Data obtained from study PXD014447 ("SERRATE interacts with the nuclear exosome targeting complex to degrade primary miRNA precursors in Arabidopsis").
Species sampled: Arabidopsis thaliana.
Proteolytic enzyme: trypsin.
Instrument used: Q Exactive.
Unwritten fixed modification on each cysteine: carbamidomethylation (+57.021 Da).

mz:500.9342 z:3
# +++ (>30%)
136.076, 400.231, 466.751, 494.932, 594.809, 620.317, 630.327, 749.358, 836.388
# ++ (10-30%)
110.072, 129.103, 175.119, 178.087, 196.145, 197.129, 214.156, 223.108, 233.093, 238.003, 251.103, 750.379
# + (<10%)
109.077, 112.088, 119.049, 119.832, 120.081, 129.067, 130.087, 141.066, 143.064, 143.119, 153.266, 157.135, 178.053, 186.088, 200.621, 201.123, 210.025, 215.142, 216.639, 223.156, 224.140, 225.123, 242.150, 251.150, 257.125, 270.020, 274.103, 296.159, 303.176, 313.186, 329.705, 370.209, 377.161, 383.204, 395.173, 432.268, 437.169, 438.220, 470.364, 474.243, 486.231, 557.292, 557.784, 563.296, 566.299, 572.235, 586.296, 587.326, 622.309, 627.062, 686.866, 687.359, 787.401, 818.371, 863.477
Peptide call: QLAGQAGASAVDRTR (0.99)
Precursor error: +0.2 ppm; Matched intensity: 36%; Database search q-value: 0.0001; Precursor neutral mass: 1499.781 Da
Interpreted peaks: {"R-17 immonium": 112.088, "y1": 175.119, "a2": 214.156, "y3^2": 216.639, "b2-18": 224.140, "b2-17": 225.123, "b2": 242.150, "AGQ internal": 257.125, "b3-17": 296.159, "b3": 313.186, "b4": 370.209, "y3": 432.268, "y9^2": 466.751, "prec-18^3": 494.932, "y11-18^2": 557.292, "y11-17^2": 557.784, "y11^2": 566.299, "y12-17^2": 586.296, "y12^2": 594.809, "y13^2": 630.327, "y14^2": 686.866, "y7-17": 787.401}